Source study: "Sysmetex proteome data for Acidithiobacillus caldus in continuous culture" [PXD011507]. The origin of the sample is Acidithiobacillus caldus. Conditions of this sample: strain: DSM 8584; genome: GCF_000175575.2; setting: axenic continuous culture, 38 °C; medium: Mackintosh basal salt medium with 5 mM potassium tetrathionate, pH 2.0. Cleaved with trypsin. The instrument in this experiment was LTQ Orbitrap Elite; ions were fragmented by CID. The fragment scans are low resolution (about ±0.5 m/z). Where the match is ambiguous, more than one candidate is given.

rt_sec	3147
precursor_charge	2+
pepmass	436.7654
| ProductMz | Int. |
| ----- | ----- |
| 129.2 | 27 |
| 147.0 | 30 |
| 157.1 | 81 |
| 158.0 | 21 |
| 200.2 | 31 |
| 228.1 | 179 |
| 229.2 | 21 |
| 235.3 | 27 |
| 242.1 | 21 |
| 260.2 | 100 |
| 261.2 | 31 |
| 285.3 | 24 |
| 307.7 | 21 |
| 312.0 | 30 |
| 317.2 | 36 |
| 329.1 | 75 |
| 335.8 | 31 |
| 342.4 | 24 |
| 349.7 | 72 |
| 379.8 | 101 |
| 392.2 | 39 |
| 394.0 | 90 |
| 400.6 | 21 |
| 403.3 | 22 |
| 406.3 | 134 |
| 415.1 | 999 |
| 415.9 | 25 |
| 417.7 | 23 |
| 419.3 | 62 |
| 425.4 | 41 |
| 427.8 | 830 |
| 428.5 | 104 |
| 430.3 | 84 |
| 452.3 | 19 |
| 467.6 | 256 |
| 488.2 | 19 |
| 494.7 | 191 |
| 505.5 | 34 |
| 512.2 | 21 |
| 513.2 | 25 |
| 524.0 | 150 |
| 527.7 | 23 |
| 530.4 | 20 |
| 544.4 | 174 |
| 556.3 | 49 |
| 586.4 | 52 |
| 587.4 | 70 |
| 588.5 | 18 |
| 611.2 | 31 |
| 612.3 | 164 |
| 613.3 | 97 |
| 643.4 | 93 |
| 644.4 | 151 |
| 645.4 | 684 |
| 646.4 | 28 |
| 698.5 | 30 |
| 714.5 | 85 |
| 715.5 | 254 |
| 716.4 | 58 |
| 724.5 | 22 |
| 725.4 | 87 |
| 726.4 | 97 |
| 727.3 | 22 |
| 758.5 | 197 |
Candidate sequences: {"[+43.0058]-AITNLGLK": 0.90}
Calculated mass: 871.5127 Da; Precursor mass error: +4.0 ppm; Matched intensity: 42%; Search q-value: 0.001; Protein's organism: Acidithiobacillus caldus; Precursor neutral mass: 871.516 Da
Peak labels:
129.2 → y1-H2O
228.1 → b2
260.2 → y2
317.2 → y3
329.1 → b3
379.8 → y7++
427.8 → precursor-H2O++
430.3 → y4
544.4 → y5
556.3 → b5
613.3 → b6
645.4 → y6
646.4 → y6 isotope
698.5 → a7
726.4 → b7
727.3 → b7 isotope
758.5 → y7